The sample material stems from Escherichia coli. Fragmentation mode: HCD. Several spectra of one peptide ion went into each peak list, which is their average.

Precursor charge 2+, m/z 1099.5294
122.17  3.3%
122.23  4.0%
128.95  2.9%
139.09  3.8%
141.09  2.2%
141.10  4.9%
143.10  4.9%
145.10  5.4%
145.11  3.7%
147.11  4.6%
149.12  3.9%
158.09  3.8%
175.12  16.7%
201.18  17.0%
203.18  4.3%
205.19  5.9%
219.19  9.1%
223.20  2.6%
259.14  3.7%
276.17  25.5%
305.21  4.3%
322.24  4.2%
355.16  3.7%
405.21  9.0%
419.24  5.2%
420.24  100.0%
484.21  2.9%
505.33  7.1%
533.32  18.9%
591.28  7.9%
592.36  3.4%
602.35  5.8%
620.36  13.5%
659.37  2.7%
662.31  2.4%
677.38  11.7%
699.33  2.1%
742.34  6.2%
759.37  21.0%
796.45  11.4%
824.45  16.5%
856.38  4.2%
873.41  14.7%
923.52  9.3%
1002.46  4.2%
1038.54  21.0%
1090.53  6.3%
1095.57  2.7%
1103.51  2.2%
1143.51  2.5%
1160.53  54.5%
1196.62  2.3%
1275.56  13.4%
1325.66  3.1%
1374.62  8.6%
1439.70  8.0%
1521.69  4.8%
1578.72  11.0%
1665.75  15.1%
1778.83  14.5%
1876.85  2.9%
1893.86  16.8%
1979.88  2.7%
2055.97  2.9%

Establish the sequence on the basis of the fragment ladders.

The precursor at m/z 1099.5294 with charge 2+ has a neutral mass of 2197.044 Da.

y series, C-terminal end first, starting from the mass of water plus a proton (19.018):
y1 175.12: +156.10 = R
y2 276.17: +101.05 = T
y3 405.21: +129.04 = E
y ion 591.28: +186.07 = a gap, perhaps W, or A + D, or E + G
y ion 662.31: +71.03 = A
y ion 759.37: +97.06 = P
y ion 873.41: +114.04 = N
y ion 1002.46: +129.05 = E
y ion 1103.51: +101.05 = T
y ion 1160.53: +57.02 = G
y ion 1275.56: +115.03 = D
y ion 1374.62: +99.06 = V
y ion 1521.69: +147.07 = F
y ion 1578.72: +57.03 = G
y ion 1665.75: +87.03 = S
y ion 1778.83: +113.08 = L/I
Interval from the last y ion to the full peptide (MH+): 419.22 = D with the terminal +304.21

b series, reading in from the N-terminus, initial value a proton (1.007):
b1 420.24: +419.23 = D with the terminal +304.21
b2 533.32: +113.08 = L/I
b3 620.36: +87.04 = S
b4 677.38: +57.02 = G
b5 824.45: +147.07 = F
b6 923.52: +99.07 = V
b7 1038.54: +115.02 = D
b8 1095.57: +57.03 = G
b9 1196.62: +101.05 = T
b10 1325.66: +129.04 = E
b11 1439.70: +114.04 = N

These steps get as far as [+304.2054]-DLSGFVDGTENPA[186.07]ETR, leaving the gaps open. Read L as L or I.

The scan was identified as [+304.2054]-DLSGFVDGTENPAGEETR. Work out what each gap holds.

The gap of 186.07 is GE, calculated 186.064.
The peptide's calculated mass is 2197.044 Da.

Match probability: 99%
Matched peaks: y1-NH3+ (158.09); y1+ (175.12); y2-NH3+ (259.14); y2+ (276.17); cleaved tag (305.21); int. PAGE (355.16); y3+ (405.21); b1+ (420.24); int. PAGEE (484.21); a2+ (505.33); b2+ (533.32); y5+ (591.28); a3+ (592.36); b3-H2O+ (602.35); b3+ (620.36); b4-H2O+ (659.37); y6+ (662.31); b4+ (677.38); y7-NH3+ (742.34); y7+ (759.37); a5+ (796.45); b5+ (824.45); y8-NH3+ (856.38); y8+ (873.41); b6+ (923.52); y9+ (1002.46); b7+ (1038.54); precursor-H2O++ (1090.53); b8+ (1095.57); y10+ (1103.51); y11+ (1160.53); b9+ (1196.62); y12+ (1275.56); b10+ (1325.66); y13+ (1374.62); b11+ (1439.70); y14+ (1521.69); y15+ (1578.72); y16+ (1665.75); y17+ (1778.83)